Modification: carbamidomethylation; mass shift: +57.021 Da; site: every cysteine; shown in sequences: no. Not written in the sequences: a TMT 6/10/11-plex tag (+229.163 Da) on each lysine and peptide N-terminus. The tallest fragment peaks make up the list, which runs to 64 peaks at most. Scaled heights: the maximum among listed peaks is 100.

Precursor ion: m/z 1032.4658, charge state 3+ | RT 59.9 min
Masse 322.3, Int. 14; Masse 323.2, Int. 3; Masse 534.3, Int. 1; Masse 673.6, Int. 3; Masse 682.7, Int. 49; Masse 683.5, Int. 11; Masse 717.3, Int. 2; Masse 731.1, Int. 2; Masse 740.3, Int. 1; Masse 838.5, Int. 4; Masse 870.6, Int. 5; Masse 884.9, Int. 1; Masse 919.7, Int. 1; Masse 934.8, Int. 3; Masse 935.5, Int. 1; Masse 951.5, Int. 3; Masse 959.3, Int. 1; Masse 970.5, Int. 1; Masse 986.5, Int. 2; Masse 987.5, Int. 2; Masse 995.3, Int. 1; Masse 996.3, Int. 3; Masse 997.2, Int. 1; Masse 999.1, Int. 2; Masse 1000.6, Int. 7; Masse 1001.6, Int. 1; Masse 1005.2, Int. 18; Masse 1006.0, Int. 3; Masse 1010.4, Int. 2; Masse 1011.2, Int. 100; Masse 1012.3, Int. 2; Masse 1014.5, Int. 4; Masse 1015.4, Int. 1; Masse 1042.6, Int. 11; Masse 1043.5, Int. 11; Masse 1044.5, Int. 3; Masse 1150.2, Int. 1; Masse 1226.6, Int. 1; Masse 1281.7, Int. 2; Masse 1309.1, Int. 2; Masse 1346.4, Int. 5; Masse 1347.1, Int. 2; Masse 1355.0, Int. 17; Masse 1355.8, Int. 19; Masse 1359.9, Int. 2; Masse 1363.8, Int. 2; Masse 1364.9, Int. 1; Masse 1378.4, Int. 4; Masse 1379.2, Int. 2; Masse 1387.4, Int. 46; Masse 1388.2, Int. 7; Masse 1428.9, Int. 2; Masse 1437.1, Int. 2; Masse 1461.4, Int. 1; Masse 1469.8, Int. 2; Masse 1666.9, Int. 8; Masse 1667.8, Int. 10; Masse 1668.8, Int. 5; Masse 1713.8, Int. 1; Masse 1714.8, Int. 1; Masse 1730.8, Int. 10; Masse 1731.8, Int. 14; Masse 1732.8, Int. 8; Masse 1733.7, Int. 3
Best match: unassigned

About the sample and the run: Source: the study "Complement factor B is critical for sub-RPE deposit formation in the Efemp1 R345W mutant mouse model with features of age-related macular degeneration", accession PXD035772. The sample originates from Mus musculus. enzyme=trypsin. The mass spectrometer used was Orbitrap Fusion Lumos, with CID as the fragmentation method. Expect fragment mass errors of up to 0.5 m/z.